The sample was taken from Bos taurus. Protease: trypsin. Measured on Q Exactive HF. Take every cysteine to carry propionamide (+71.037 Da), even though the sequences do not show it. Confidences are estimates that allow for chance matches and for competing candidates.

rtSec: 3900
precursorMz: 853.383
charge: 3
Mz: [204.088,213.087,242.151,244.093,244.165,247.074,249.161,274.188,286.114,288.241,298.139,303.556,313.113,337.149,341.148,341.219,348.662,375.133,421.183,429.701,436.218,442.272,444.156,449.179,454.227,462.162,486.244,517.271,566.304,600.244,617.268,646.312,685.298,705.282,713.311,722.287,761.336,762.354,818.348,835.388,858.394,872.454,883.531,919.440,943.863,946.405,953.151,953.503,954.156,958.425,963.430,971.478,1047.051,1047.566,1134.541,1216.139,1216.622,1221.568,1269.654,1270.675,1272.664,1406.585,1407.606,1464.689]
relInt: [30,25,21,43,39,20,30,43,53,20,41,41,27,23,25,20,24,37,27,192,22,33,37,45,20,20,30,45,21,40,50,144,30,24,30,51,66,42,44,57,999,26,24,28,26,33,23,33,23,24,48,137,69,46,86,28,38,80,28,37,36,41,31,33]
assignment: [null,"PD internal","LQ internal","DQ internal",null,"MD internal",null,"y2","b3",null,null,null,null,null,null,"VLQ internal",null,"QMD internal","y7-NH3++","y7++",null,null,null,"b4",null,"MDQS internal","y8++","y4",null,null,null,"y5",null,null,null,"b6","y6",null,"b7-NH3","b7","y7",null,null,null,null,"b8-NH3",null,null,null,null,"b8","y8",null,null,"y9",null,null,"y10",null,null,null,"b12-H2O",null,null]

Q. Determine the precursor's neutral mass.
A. The value is 2557.127 Da, the product of (m/z − 1.00728) and 3.

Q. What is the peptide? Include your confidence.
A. NGNYCVLQMDQSYIPDENEVR
Conf.: 99%

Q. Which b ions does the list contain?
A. b3, b4, b6, b7 and b8.